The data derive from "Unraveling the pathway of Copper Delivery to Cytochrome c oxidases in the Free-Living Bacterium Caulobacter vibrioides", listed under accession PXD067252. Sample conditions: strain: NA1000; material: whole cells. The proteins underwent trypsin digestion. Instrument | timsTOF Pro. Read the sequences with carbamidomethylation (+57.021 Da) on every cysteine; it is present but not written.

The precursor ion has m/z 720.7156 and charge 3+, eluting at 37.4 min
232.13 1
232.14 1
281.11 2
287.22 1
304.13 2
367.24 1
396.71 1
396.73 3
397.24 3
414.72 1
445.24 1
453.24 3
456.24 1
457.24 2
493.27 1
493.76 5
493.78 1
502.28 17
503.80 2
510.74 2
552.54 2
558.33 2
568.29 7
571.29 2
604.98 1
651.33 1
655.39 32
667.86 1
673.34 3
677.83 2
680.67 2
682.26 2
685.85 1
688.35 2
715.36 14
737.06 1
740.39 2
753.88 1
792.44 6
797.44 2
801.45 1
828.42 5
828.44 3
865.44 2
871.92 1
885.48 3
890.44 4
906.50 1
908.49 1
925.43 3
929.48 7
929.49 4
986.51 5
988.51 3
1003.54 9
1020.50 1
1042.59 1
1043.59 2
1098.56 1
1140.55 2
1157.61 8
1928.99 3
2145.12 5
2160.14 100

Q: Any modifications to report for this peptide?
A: No reportable modification.

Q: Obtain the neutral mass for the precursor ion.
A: The calculation (m/z − 1.00728) × 3 returns 2159.125 Da.

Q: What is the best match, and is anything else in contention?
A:
1. RGAPADFLTLDPNHPNLVGR | 0.99

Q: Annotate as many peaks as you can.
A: 232.14 y2 | 396.73 y7²⁺ | 414.72 b8²⁺ | 445.24 y8-NH3²⁺ | 456.24 b9-H2O²⁺ | 493.76 y9-NH3²⁺ | 502.28 y9²⁺ | 558.33 y5 | 568.29 b6 | 655.39 y6 | 673.34 internal-PNHPNL | 715.36 b7 | 792.44 y7 | 828.44 b8 | 906.50 y8 | 929.48 b9 | 986.51 y9-NH3 | 1003.54 y9 | 1042.59 b10 | 1043.59 b10 13C | 1140.55 b11-NH3 | 1157.61 b11 | 1928.99 b18 | 2160.14 p

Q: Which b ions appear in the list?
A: b6, b7, b8, b9, b10, b11 and b18.

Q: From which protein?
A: N-formimino-L-glutamate deiminase (CCNA_01012, A0A0H3C6Y1), residues 389 to 408.

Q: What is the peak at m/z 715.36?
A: That's b7 at m/z 715.36, in other words the first 7 residues (RGAPADF), charge 1+.